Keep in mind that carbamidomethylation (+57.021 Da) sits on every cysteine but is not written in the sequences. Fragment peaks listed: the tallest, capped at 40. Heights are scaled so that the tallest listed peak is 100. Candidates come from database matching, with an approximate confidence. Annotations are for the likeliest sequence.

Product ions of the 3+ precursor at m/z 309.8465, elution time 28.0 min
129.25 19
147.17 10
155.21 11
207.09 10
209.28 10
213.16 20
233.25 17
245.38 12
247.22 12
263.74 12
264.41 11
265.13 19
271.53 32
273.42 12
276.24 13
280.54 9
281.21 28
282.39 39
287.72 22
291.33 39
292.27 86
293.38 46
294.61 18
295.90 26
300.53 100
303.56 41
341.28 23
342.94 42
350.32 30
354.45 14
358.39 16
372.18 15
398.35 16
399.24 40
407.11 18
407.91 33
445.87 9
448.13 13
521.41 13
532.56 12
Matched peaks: 147.17: y1+ +K, 350.32: y6++, 407.91: y7++ +D, 399.24: b4+, 342.94: b6++ +ER, 265.13: y4++ or b5++
Rank 1: LDLGERPK (prob. 0.98)
Mods: none | Formula: C40H70N12O13 | Intensity explained: 18% | Bonds covered: 5 of 7 | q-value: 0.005 | Protein match: Cilia- and flagella-associated protein 418 (Cfap418, Q3UJP5) | Protein positions: 24-31 | Stretches of unproven order: L3-G4, E5-R6

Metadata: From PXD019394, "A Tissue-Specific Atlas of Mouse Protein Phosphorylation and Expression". This sample is of Mus musculus origin. Sample details: run type: fraction series; material: brain; extract: whole proteome, in-gel tryptic digest; fraction: 11. The peptides result from digestion with trypsin. Spectra were recorded on LTQ Orbitrap using CID fragmentation. Expect fragment mass errors of up to 0.5 m/z.